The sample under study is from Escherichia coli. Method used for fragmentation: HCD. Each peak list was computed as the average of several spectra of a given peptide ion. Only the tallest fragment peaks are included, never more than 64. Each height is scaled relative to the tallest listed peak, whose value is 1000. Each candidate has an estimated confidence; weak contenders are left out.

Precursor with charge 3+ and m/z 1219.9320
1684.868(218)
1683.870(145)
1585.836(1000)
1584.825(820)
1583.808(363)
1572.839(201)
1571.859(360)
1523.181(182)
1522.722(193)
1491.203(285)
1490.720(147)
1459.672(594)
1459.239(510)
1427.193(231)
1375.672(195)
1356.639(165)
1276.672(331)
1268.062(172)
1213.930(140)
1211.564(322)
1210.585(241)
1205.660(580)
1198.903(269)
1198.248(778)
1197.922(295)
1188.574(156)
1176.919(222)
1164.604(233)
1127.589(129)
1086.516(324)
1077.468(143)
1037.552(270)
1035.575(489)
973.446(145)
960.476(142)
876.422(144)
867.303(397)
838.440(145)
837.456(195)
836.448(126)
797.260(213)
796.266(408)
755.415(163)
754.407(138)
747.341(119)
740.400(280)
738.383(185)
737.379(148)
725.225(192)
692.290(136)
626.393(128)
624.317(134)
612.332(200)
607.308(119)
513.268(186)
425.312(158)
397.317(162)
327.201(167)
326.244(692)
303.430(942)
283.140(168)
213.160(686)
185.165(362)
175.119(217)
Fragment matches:
326.244,b3
213.160,b2
1459.239,y25++
1035.575,y8
1583.808,b15
185.165,a2
1086.516,y18++
1164.604,y9
1427.193,y25-CH4SO++
175.119,y1
1268.062,y21++
327.201,LVN internal
397.317,a4
425.312,b4
838.440,b8
973.446,y16++
1213.930,precursor-H2O+++
626.393,b6
Best hit: VILVNSN(deam)PATIM(ox)TDPEM(ox)ADATYIEPIHWEVVR
Confidence: 0.65
Other contenders: VILVN(deam)SNPATIM(ox)TDPEM(ox)ADATYIEPIHWEVVR [0.25]
Same sequence; the site is what is uncertain.
Protein match: Carbamoyl phosphate synthase large chain (carB, P00968) | Protein positions: 44-75